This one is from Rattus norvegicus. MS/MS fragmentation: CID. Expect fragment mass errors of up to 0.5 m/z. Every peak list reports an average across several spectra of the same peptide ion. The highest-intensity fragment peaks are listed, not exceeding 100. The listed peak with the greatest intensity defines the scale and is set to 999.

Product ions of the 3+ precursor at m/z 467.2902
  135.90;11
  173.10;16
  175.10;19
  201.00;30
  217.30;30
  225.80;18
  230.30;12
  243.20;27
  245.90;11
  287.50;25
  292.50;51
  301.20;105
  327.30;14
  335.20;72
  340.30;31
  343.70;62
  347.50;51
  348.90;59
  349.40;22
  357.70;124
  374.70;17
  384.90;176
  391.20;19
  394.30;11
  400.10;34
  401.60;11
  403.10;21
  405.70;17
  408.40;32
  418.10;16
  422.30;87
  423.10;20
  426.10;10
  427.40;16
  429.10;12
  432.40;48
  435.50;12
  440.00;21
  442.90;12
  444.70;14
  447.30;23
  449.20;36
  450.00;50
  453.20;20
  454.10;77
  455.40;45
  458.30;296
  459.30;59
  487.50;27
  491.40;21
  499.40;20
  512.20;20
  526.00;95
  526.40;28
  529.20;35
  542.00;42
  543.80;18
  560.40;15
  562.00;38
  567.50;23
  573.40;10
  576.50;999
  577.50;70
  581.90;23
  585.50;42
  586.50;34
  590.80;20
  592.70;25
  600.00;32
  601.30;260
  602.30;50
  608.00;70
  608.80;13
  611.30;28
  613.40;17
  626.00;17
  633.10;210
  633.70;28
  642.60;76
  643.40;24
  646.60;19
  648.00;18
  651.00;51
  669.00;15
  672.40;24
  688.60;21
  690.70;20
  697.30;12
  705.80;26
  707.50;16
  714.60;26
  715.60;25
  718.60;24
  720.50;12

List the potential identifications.
#1 ILIFNIEVPITK | 95%

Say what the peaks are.
576.50 -> b10++, 458.30 -> y4, 601.30 -> b5, 357.70 -> b6++, 301.20 -> b5++, 422.30 -> b7++, 459.30 -> y4 iso1, 602.30 -> b5 iso1, 340.30 -> b3, 714.60 -> b6

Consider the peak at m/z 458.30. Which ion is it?
For m/z 458.30, the assignment is y4: the last 4 residues (PITK), charge 1+.

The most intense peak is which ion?
The peak at m/z 576.50 is b10++: the first 10 residues (ILIFNIEVPI), charge 2+.